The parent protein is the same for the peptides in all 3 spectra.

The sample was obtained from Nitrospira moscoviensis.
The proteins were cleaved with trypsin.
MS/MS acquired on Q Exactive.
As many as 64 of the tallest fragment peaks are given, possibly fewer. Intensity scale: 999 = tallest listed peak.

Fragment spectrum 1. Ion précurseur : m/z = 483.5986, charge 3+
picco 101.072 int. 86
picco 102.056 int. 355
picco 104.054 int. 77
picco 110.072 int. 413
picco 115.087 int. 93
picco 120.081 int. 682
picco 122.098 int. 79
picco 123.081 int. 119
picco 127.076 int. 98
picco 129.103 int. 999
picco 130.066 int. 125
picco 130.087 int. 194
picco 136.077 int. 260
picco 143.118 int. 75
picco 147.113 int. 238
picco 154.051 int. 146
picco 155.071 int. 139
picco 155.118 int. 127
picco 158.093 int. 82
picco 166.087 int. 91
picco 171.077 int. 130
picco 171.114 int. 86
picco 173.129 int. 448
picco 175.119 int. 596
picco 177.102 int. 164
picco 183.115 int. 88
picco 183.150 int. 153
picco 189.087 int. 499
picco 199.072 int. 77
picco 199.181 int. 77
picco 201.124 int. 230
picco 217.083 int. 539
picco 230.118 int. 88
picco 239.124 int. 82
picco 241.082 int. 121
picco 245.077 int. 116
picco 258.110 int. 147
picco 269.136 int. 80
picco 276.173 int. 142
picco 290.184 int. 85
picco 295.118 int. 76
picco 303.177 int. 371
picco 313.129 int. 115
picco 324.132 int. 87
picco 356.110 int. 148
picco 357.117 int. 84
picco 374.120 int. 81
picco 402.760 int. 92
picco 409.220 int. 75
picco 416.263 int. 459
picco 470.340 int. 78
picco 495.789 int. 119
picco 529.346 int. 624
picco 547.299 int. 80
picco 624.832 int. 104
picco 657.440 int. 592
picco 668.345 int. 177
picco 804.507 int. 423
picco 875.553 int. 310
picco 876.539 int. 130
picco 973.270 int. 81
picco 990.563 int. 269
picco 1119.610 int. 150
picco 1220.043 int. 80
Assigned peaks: 120.081 [imm. F] | 529.346 [y4] | 175.119 [y1] | 657.440 [y5] | 217.083 [SE internal] | 189.087 [SE-28 internal] | 416.263 [y3] | 173.129 [a2] | 804.507 [y6] | 303.177 [y2] | 102.056 [imm. E] | 875.553 [y7] | 990.563 [y8] | 201.124 [b2] | 668.345 [y11^2] | 1119.610 [y9] | 356.110 [EED-18 internal] | 276.173 [FK internal] | 495.789 [y8^2] | 245.077 [ED internal] | 624.832 [y10^2] | 402.760 [y6^2] | 183.115 [b2-18] | 101.072 [imm. Q] | 158.093 [y1-17] | 374.120 [EED internal] | 199.072 [SE-18 internal]
Candidate: LSEEDAFKLIQR, probability 99%

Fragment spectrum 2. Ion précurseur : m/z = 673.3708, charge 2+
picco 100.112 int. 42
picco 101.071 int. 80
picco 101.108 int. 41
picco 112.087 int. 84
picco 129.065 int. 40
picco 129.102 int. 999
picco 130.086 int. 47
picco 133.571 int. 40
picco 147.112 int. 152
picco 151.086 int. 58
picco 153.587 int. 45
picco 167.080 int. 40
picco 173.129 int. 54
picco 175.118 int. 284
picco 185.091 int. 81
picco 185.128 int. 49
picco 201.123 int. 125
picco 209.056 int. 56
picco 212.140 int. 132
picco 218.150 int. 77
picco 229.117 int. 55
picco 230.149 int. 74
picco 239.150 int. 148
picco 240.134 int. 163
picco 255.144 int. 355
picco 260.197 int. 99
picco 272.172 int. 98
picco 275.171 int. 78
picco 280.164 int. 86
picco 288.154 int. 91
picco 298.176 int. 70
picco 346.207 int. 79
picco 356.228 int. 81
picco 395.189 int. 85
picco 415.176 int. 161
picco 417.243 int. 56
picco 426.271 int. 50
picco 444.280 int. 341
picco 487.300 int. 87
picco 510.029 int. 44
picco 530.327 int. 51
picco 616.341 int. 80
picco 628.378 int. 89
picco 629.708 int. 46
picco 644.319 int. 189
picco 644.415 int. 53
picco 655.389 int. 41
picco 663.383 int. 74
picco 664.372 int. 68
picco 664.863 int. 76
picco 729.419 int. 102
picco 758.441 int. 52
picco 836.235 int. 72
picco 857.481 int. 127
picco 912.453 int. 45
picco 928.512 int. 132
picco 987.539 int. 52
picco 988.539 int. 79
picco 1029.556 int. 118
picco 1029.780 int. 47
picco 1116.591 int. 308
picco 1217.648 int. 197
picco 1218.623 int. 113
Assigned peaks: 1116.591 [y10] | 175.118 [y1] | 1217.648 [y11] | 212.140 [b2-18] | 928.512 [y8] | 857.481 [y7] | 1029.556 [y9] | 729.419 [y6] | 487.300 [y4] | 112.087 [imm. R-17] | 616.341 [y5] | 101.071 [imm. Q] | 664.863 [precursor-17^2] | 230.149 [b2] | 664.372 [precursor-18^2] | 101.108 [a1]
Candidate: KTSTAQLEQALR, probability 99%

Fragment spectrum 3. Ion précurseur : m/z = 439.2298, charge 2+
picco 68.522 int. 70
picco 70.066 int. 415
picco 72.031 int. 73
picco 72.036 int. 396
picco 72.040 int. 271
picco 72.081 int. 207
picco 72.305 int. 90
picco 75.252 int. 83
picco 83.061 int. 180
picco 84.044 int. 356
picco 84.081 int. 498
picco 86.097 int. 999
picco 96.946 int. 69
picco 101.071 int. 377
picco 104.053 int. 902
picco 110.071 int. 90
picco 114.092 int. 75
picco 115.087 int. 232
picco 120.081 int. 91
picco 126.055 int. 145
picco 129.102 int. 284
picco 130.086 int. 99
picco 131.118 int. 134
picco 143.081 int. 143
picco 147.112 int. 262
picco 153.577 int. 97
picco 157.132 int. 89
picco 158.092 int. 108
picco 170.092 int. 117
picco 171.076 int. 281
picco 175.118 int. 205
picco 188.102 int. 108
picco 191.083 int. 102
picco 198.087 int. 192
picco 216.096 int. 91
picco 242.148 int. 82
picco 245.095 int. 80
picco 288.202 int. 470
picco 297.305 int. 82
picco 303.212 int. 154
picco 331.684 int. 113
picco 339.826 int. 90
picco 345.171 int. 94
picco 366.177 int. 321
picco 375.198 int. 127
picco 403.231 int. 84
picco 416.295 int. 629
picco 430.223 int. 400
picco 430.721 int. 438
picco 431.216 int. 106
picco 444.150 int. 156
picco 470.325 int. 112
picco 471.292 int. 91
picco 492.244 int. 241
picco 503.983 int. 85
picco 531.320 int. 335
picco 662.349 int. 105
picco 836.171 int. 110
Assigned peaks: 86.097 [imm. L/I] | 104.053 [imm. M] | 416.295 [y3] | 84.081 [imm. K-17] | 430.721 [precursor-18^2 M+1] | 430.223 [precursor-18^2] | 101.071 [a1] | 84.044 [imm. Q-17] | 531.320 [y4] | 366.177 [b6^2] | 129.102 [y1-18] | 147.112 [y1] | 198.087 [b2-18] | 444.150 [b4-18] | 303.212 [y2] | 375.198 [y6^2] | 331.684 [y5^2] | 188.102 [a2] | 130.086 [y1-17] | 216.096 [b2]
Candidate: QSMDLRK, probability 99%

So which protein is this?
ANTAR domain-containing protein (NITMOv2_1249, A0A0K2GAP7).

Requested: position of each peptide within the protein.
KTSTAQLEQALR (5-16), LSEEDAFKLIQR (378-389), QSMDLRK (390-396).

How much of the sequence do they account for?
31 of the 420 residues, or 7%.